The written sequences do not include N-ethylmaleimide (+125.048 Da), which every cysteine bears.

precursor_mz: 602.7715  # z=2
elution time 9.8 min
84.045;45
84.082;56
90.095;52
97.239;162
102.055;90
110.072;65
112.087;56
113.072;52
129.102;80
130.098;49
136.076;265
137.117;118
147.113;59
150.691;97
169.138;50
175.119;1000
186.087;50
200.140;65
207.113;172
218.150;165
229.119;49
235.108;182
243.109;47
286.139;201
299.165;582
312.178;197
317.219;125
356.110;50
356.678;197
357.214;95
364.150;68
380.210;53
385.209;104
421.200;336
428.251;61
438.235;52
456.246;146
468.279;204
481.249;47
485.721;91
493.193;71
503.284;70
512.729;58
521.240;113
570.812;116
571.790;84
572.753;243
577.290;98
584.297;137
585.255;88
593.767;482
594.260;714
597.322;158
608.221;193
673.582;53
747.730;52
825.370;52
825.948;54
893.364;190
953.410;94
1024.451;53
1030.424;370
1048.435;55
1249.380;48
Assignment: YAEEDERHR
Certainty: confident, 99%
Mods: none; Calculated monoisotopic mass: 1203.5269 Da; Matched intensity: 65%; Bonds covered: 8 of 8; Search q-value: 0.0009; Source protein: Heat shock protein 68 (Hsp68, O97125); Residues: 523-531; Species: Drosophila melanogaster; Measured neutral mass: 1203.528 Da
Ions assigned: Imm-E-H2O = 84.045, Imm-E = 102.055, Imm-H = 110.072, Imm-R-NH3 = 112.087, Imm-Y = 136.076, y1 = 175.119, a2 = 207.113, b2 = 235.108, y4++ = 299.165, y2 = 312.178, y5++ = 356.678, b3 = 364.150, y6++ = 421.200, y3 = 468.279, y7++ = 485.721, b4 = 493.193, y8-NH3++ = 512.729, y8++ = 521.240, precursor-H2O++ = 593.767, precursor-NH3++ = 594.260, y4 = 597.322, b5 = 608.221, b7 = 893.364, y7-NH3 = 953.410, y8-NH3 = 1024.451, b8 = 1030.424

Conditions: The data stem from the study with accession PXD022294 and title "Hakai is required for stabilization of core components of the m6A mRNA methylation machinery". The sample material stems from Drosophila melanogaster. The proteins underwent trypsin digestion. The spectra come from Q Exactive Plus, and fragmentation was by HCD.